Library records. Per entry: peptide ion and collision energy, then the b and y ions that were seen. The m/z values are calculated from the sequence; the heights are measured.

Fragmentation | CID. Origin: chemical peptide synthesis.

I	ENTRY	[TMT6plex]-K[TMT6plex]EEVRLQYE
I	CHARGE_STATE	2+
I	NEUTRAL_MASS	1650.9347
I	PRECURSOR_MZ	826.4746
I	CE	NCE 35
m/z  intensity  Annotation
311.124  40  y2
404.222  10  y6(2+)
472.794  70  b4(2+)
550.845  350  b5(2+)
552.266  130  y4
587.428  270  b1
607.387  230  b6(2+)
671.416  969  b7(2+)
708.367  110  y5
716.471  480  b2
752.948  749  b8(2+)
807.436  999  y6
845.513  699  b3
936.479  230  y7
944.582  90  b4
1065.521  200  y8
1100.683  40  b5
1213.767  20  b6
1341.825  20  b7

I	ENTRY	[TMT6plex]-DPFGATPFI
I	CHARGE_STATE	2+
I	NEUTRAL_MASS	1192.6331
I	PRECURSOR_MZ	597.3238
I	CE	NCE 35
m/z  intensity  Annotation
279.170  20  y2
345.197  10  b1
376.223  679  y3
477.271  330  y4
548.308  20  y5
717.377  380  b5
818.425  999  b6
849.451  20  y8
1062.546  20  b8

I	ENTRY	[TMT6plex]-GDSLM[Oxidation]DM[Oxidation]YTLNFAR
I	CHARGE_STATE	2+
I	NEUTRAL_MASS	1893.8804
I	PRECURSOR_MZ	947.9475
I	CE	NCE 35
m/z  intensity  Annotation
402.219  49  b2
864.397  73  b6
884.462  999  y7
1031.498  73  y8

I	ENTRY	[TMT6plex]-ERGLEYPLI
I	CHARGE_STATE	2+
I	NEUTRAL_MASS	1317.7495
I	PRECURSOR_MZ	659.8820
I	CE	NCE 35
m/z  intensity  Annotation
245.186  40  y2
342.239  160  y3
343.213  80  b4(2+)
359.213  40  b1
407.735  300  b5(2+)
480.779  50  y8(2+)
489.266  360  b6(2+)
505.302  140  y4
515.314  90  b2
537.793  999  b7(2+)
572.335  50  b3
594.335  819  b8(2+)
634.345  20  y5
685.419  50  b4
814.462  330  b5
960.551  210  y8
977.525  460  b6
1187.662  40  b8

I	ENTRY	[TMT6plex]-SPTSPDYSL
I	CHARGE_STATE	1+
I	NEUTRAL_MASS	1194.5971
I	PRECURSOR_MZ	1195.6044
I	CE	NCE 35
m/z  intensity  Annotation
497.224  10  y4
515.303  70  b3
594.277  90  y5
602.335  260  b4
681.309  40  y6
814.414  999  b6
879.409  300  y8
977.478  290  b7
1064.510  270  b8

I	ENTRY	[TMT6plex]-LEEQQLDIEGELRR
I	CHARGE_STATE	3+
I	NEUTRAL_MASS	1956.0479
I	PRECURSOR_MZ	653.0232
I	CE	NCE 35
m/z  intensity  Annotation
222.656  100  y3(2+)
315.688  350  y5(2+)
343.254  60  b1
380.209  40  y6(2+)
436.751  999  y7(2+)
444.304  40  y3
472.297  160  b2
494.265  50  y8(2+)
550.807  60  y9(2+)
573.347  20  y4
601.339  180  b3
614.836  60  y10(2+)
630.368  70  y5
678.865  70  y11(2+)
729.398  120  b4
743.386  130  y12(2+)
759.411  50  y6
807.908  80  y13(2+)
857.457  230  b5
872.495  40  y7
891.975  310  b13(2+)
970.541  120  b6
987.522  30  y8
1085.568  450  b7
1198.652  10  b8
1327.694  80  b9
1513.758  40  b11

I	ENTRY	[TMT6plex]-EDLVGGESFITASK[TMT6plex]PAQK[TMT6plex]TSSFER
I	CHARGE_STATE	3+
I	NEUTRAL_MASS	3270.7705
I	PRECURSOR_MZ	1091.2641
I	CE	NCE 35
m/z  intensity  Annotation
359.213  46  b1
474.240  279  b2
538.262  23  y4
587.324  163  b3
625.294  46  y5
686.392  186  b4
690.378  93  y10(2+)
726.342  70  y6
743.414  93  b5
800.435  70  b6
869.007  70  y11(2+)
912.523  232  y12(2+)
929.478  232  b7
947.022  349  b14(2+)
948.041  163  y13(2+)
995.549  139  b15(2+)
998.565  186  y14(2+)
1016.510  163  b8
1031.067  163  b16(2+)
1055.107  999  y15(2+)
1083.600  46  y7
1095.096  23  b17(2+)
1128.641  70  y16(2+)
1163.578  93  b9
1172.157  186  y17(2+)
1211.658  70  y8
1236.679  70  y18(2+)
1265.189  116  y19(2+)
1273.725  70  b18(2+)
1276.662  93  b10
1282.695  23  y9
1293.700  279  y20(2+)
1324.249  46  b19(2+)
1343.234  232  y21(2+)
1367.765  23  b20(2+)
1377.710  46  b11
1379.748  465  y10
1399.776  349  y22(2+)
1448.747  93  b12
1457.290  116  y23(2+)
1484.815  46  b22(2+)
1535.779  46  b13
1549.337  418  b23(2+)
1824.038  70  y12
1893.037  46  b14
1895.075  46  y13
1996.123  23  y14

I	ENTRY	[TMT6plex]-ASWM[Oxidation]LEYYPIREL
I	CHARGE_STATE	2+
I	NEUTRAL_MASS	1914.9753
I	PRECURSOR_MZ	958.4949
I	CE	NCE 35
m/z  intensity  Annotation
301.207  125  b1
388.239  166  b2
417.246  125  y3
530.330  28  y4
574.319  264  b3
598.322  28  y9(2+)
627.382  999  y5
671.839  28  y10(2+)
721.354  153  b4
764.879  28  y11(2+)
790.446  472  y6
808.395  28  y12(2+)
828.426  555  b11(2+)
834.438  194  b5
892.948  680  b12(2+)
953.509  28  y7
963.481  153  b6
1082.552  333  y8
1126.544  375  b7
1195.636  264  y9
1289.607  680  b8
1342.671  139  y10
1499.744  83  b10
1528.750  111  y11
1615.782  222  y12

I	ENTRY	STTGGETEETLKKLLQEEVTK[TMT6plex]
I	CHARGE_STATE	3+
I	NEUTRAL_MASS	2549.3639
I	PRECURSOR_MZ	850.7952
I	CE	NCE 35
m/z  intensity  Annotation
288.700  30  y3(2+)
376.276  270  y1
417.742  10  y5(2+)
477.323  30  y2
533.220  20  b6
594.855  20  y8(2+)
617.794  30  b12(2+)
634.268  420  b7
658.903  20  y9(2+)
705.434  30  y4
722.950  719  y10(2+)
738.383  20  b14(2+)
763.310  529  b8
779.492  430  y11(2+)
794.925  40  b15(2+)
830.016  999  y12(2+)
834.477  60  y5
858.954  30  b16(2+)
892.353  420  b9
894.538  599  y13(2+)
923.476  10  b17(2+)
959.059  380  y14(2+)
962.536  20  y6
987.997  10  b18(2+)
993.401  659  b10
1009.583  70  y15(2+)
1037.531  20  b19(2+)
1074.104  30  y16(2+)
1075.620  10  y7
1088.055  260  b20(2+)
1102.615  20  y17(2+)
1106.485  190  b11
1131.125  10  y18(2+)
1181.649  40  y19(2+)
1188.704  260  y8
1232.173  10  y20(2+)
1316.799  20  y9
1444.894  60  y10
1475.759  20  b14
1557.978  60  y11
1659.025  20  y12
1788.068  20  y13
1917.111  10  y14

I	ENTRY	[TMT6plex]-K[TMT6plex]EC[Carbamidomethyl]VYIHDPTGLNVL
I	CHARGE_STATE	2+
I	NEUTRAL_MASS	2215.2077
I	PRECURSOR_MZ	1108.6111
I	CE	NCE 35
m/z  intensity  Annotation
483.256  50  y9(2+)
587.428  50  b1
616.366  10  y6
621.330  20  y11(2+)
694.892  130  b7(2+)
713.419  300  y7
716.471  70  b2
752.405  899  b8(2+)
800.932  30  b9(2+)
828.446  50  y8
851.455  70  b10(2+)
876.501  50  b3
879.966  130  b11(2+)
936.508  270  b12(2+)
965.505  150  y9
975.570  130  b4
993.530  799  b13(2+)
1043.064  569  b14(2+)
1078.589  80  y10
1138.633  250  b5
1241.652  40  y11
1251.717  330  b6
1388.776  270  b7
1500.752  20  y13
1503.803  999  b8
1629.794  10  y14

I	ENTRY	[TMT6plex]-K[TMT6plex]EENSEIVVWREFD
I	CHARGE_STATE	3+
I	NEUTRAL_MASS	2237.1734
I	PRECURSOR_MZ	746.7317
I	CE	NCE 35
m/z  intensity  Annotation
281.113  20  y2
294.218  30  b1(2+)
358.739  120  b2(2+)
423.260  200  b3(2+)
480.282  200  b4(2+)
523.798  140  b5(2+)
532.282  10  y8(2+)
566.257  90  y4
587.428  110  b1
588.319  849  b6(2+)
640.320  10  y10(2+)
644.861  679  b7(2+)
694.395  999  b8(2+)
697.341  20  y11(2+)
716.471  50  b2
752.336  160  y5
836.969  50  b10(2+)
845.513  40  b3
851.405  350  y6
915.020  10  b11(2+)
950.473  370  y7
959.556  30  b4
979.541  70  b12(2+)
1046.588  30  b5
1053.075  10  b13(2+)
1063.557  240  y8
1175.631  60  b6
1192.600  60  y9
1279.632  60  y10
1288.715  20  b7
1387.783  10  b8
1393.675  60  y11
1522.717  20  y12
1651.760  10  y13